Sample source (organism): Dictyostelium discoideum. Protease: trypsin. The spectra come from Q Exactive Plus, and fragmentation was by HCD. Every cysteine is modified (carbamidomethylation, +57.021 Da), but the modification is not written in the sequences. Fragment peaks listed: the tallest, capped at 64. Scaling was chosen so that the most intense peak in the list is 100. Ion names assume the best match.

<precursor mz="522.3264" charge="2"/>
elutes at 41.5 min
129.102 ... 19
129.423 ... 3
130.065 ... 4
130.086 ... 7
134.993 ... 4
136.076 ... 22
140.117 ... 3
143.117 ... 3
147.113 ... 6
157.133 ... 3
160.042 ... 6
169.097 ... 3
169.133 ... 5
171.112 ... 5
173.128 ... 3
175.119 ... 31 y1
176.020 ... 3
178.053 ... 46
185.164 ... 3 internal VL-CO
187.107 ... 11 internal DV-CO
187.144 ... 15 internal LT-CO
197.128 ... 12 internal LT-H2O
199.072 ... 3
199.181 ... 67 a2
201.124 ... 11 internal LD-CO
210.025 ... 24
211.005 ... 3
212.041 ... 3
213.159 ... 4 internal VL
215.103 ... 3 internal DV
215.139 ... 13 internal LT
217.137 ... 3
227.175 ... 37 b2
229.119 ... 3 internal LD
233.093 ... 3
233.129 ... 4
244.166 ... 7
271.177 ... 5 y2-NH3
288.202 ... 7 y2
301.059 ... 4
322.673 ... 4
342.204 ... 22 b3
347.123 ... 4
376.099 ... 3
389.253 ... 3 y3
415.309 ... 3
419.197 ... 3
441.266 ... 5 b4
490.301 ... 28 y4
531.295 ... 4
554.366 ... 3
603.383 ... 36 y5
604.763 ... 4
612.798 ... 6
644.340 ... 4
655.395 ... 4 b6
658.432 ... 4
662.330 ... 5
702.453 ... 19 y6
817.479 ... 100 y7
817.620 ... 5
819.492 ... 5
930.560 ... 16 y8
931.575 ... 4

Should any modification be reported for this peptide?
No modifications to list.

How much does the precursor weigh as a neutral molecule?
1042.638 Da, from (m/z − 1.00728) × 2.

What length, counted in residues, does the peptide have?
A total of 9 residues.

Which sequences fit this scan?
ILDVLTTIR - near certain, 99%

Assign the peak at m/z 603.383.
m/z 603.383: y5, the last 5 residues (LTTIR), charge 1+.

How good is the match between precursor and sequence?
Theoretical m/z = 522.3266, thus error = -0.4 ppm.